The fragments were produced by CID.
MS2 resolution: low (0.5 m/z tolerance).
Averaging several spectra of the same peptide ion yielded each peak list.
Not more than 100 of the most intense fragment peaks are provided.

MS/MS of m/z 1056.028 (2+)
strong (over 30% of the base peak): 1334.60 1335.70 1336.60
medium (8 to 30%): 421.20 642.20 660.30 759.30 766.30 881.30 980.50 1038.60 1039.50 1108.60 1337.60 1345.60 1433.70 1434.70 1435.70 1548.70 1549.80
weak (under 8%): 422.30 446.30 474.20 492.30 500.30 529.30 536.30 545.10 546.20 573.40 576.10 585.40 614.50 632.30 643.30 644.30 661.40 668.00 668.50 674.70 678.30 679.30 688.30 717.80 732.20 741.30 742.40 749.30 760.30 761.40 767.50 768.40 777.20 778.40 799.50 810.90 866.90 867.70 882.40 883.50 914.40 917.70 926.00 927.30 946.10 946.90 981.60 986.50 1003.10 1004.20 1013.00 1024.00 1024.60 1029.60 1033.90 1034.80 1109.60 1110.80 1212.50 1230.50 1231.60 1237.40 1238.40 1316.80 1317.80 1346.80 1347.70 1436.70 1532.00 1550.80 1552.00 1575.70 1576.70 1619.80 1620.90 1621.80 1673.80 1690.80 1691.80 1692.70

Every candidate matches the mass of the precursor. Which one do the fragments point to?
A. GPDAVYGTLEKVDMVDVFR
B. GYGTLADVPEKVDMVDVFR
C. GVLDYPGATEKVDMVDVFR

Which one? B, GYGTLADVPEKVDMVDVFR. The b and y ion matches total 14 for A, 25 for B and 12 for C.

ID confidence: very strong
What each peak is:
1334.60	y11
1335.70	y11 isotope
1433.70	y12
1434.70	y12 isotope
766.30	y6
759.30	b8-H2O
421.20	y3
1548.70	y13
980.50	y8
1549.80	y13 isotope
1108.60	y9
1345.60	b13
881.30	y7
660.30	b7-H2O
1619.80	y14
1691.80	b16 isotope
1690.80	b16
1620.90	y14 isotope
981.60	y8 isotope
1109.60	y9 isotope
882.40	y7 isotope
422.30	y3 isotope
536.30	y4
474.20	b5-H2O
866.90	y15^2
678.30	b7
661.40	b7-H2O isotope
1230.50	b12
1231.60	b12 isotope
1576.70	b15 isotope
1575.70	b15
679.30	b7 isotope